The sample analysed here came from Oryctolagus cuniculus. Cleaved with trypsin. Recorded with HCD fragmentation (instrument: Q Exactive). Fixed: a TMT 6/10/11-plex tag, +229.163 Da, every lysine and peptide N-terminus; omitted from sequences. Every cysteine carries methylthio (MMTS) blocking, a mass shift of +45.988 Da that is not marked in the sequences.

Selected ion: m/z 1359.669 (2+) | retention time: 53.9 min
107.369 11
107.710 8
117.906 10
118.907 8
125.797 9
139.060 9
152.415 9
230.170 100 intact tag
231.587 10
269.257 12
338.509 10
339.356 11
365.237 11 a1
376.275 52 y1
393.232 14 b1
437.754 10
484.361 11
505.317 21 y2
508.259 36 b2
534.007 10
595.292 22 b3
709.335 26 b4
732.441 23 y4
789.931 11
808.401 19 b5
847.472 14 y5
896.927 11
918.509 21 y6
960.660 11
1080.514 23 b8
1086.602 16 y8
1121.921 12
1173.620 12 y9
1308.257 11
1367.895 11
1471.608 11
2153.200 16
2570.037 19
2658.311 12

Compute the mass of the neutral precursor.
Take the m/z, subtract 1.00728, multiply what remains by 2, and you get 2717.323 Da.

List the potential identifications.
1. YDSNVSGQSSFGSSPAADNIEK: very high, 99%